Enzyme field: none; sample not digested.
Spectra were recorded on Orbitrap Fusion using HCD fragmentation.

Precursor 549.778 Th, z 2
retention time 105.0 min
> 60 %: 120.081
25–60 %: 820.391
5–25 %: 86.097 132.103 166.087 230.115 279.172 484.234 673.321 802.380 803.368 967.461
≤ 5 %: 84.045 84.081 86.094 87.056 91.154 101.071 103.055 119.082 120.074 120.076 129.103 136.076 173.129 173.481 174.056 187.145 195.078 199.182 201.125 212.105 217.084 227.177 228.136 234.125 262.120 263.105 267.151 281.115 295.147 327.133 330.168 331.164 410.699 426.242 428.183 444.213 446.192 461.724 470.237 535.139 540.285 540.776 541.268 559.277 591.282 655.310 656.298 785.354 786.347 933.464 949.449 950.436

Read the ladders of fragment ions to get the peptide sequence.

A neutral mass of 1097.541 Da follows from the precursor at m/z 549.778 with charge 2+.

Reading the y ions from the C-terminus, with water plus a proton (19.018) as the start:
y1 132.103: +113.085 = L/I
y2 279.172: +147.069 = F
y3 426.242: +147.070 = F
y4 540.285: +114.043 = N
Step from the final y ion to the whole peptide (MH+): 558.26 = a stretch of undetermined residues

b ladder as read from the N-terminus, with a proton (1.007) as the base:
b2 230.115: +229.108 = a gap, perhaps Q + T
b3 331.164: +101.049 = T
b4 446.192: +115.028 = D
b5 559.277: +113.085 = L/I
b6 673.321: +114.044 = N
b7 820.391: +147.070 = F
b8 967.461: +147.070 = F
End of the b ladder to MH+ - H2O: 113.08 = L/I

That gives {229.108}TDLNFFL; these steps do not settle the rest. Each L may be isoleucine.

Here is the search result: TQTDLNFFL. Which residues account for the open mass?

229.108 = TQ (calculated 229.106)
Whole peptide: calculated 1097.539 Da, measured 1097.541.

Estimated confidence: 99%
What each peak is: imm Q-NH3 (84.045) | imm L/I (86.097) | imm N (87.056) | imm Q (101.071) | imm F (120.081) | y1 (132.103) | b2-H2O (212.105) | int. TD (217.084) | int. LN (228.136) | b2 (230.115) | int. NF-CO (234.125) | int. NF (262.120) | int. FF-CO (267.151) | y2 (279.172) | int. FF (295.147) | int. TDL (330.168) | b3 (331.164) | y3 (426.242) | b4-H2O (428.183) | int. TDLN (444.213) | b4 (446.192) | y4 (540.285) | precursor-H2O++ (540.776) | precursor-NH3++ (541.268) | b5 (559.277) | b6-H2O (655.310) | b6-NH3 (656.298) | b6 (673.321) | b7-H2O (802.380) | b7-NH3 (803.368) | b7 (820.391) | b8-H2O (949.449) | b8-NH3 (950.436) | b8 (967.461)